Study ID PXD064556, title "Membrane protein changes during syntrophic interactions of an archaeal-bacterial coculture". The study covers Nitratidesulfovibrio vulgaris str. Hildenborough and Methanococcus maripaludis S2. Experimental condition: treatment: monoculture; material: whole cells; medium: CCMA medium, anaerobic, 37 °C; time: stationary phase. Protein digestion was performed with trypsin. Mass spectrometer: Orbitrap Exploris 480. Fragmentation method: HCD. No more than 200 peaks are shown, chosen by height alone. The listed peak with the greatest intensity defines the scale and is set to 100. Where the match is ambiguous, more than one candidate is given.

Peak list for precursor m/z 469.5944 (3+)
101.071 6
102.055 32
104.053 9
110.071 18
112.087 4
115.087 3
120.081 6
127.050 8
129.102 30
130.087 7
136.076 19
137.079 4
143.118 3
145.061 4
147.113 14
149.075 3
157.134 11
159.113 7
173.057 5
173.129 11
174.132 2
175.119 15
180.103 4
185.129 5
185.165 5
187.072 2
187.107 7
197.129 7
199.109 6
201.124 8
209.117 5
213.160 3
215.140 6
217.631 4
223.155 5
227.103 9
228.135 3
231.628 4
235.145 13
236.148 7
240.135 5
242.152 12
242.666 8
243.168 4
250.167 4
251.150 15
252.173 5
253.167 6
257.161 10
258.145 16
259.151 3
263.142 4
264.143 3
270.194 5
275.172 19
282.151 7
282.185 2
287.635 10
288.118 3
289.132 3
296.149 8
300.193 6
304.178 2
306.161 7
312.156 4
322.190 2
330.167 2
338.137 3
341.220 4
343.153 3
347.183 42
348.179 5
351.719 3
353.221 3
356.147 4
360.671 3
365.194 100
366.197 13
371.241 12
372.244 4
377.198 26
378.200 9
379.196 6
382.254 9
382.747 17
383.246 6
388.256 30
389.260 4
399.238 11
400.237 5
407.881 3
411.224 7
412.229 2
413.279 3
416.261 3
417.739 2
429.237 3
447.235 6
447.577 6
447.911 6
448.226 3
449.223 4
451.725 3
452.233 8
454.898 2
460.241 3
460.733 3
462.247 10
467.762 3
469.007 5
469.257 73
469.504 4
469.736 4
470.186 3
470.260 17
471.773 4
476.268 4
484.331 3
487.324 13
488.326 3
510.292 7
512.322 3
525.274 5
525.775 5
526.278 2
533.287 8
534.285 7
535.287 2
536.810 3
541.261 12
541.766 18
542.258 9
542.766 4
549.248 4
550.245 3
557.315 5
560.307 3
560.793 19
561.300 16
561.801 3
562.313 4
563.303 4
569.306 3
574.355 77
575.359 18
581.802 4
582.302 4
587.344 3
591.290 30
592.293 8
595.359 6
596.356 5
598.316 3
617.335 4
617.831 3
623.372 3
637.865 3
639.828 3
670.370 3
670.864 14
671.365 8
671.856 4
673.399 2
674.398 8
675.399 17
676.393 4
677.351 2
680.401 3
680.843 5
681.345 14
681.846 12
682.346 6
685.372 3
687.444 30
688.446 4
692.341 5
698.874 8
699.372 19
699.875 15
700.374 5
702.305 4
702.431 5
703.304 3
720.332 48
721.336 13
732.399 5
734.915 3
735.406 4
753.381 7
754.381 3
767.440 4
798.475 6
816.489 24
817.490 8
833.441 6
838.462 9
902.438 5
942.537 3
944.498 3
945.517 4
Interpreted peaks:
- 101.071: imm. Q
- 102.055: imm. E
- 110.071: imm. H
- 129.102: y1-H2O
- 130.087: y1-NH3
- 147.113: y1
- 159.113: int. SV-CO
- 173.129: int. IS-CO
- 174.132: int. IS-CO isotope
- 185.165: int. VI-CO
- 187.107: int. SV
- 199.109: int. PE-CO
- 201.124: int. IS
- 213.160: int. VI
- 223.155: a2
- 227.103: int. PE
- 228.135: int. LN
- 231.628: b4++
- 242.152: int. IQ
- 251.150: b2
- 257.161: y2-H2O
- 258.145: y2-NH3
- 259.151: y2-NH3 isotope
- 275.172: y2
- 287.635: b5-NH3++
- 296.149: b5++
- 300.193: int. ISV
- 312.156: int. EIS-H2O
- 330.167: int. EIS
- 338.137: int. PEE-H2O
- 341.220: int. VIQ
- 347.183: b3-H2O
- 356.147: int. PEE
- 360.671: b6++
- 365.194: b3
- 366.197: b3 isotope
- 388.256: y3
- 389.260: y3 isotope
- 413.279: int. ISVI
- 429.237: int. EISV
- 451.725: b8-H2O++
- 460.733: b8++
- 462.247: b4
- 470.186: int. NPEE
- 487.324: y4
- 488.326: y4 isotope
- 574.355: y5
- 575.359: y5 isotope
- 591.290: b5
- 592.293: b5 isotope
- 687.444: y6
- 688.446: y6 isotope
- 692.341: a6
- 720.332: b6
- 721.336: b6 isotope
- 798.475: y7-H2O
- 816.489: y7
- 817.490: y7 isotope
- 902.438: b8-H2O
Shortlist:
- HLNPEEISVIQK, 99%
Elemental formula: C62H103N17O20; Explained intensity: 47%; From protein: Pyruvate oxidoreductase (Synthase) subunit beta (porB, Q6LX48); Position in protein: 276-287; Order not fixed by the main ion series: H1-L2